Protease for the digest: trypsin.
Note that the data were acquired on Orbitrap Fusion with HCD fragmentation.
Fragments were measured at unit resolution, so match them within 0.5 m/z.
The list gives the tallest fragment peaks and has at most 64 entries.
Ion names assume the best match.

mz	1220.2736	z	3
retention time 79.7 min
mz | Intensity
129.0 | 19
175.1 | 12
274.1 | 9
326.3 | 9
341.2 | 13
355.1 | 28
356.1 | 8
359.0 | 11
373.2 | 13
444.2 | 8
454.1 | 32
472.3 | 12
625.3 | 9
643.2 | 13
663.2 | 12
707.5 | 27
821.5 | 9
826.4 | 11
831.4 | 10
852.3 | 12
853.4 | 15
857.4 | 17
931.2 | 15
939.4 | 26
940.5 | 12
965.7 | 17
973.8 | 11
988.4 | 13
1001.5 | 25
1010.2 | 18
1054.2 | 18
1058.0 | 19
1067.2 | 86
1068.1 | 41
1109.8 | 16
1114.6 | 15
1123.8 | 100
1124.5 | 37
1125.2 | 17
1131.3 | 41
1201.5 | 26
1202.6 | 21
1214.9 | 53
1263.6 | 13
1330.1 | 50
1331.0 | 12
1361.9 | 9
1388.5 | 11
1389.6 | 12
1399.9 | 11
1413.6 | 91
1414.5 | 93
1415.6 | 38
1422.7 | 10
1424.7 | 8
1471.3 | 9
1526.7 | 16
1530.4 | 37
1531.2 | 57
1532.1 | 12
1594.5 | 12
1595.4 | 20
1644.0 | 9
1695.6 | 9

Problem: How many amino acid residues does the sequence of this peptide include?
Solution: 34 amino acid residues.

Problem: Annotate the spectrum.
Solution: y1 +R = 175.1 | y2 +V = 274.1 | y6 = 663.2 | y7 +Y = 826.4 | y8 +L = 939.4 | y10 +FD = 1201.5 | y12 +PD = 1413.6 | y12²⁺ = 707.5 | y13 +I = 1526.7 | y24²⁺ = 1330.1 | y28²⁺ = 1530.4 | y29²⁺ +K = 1594.5 | y30²⁺ +V = 1644.0 | b4 = 373.2 | b5 +V = 472.3 | b10 = 1001.5 | b21²⁺ = 1067.2 | b22²⁺ +I = 1123.8 | b4-H2O = 355.1 | b5-H2O = 454.1 | b22-H2O²⁺ = 1114.6 | a5 or b9²⁺ = 444.2 | b16²⁺ or y14²⁺ = 821.5 | y17²⁺ or b19²⁺ = 973.8 | b4-H2O M+1 = 356.1 | y8 M+1 = 940.5 | y10 M+1 = 1202.6 | y12 M+1 = 1414.5

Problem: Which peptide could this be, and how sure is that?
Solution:
* TGITVKGTQDARELGNAFSADIPDFDLYSSNTVR	99%

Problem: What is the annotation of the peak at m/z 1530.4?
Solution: Peak at m/z 1530.4, assigned y28²⁺: the last 28 residues (GTQDARELGNAFSADIPDFDLYSSNTVR), charge 2+.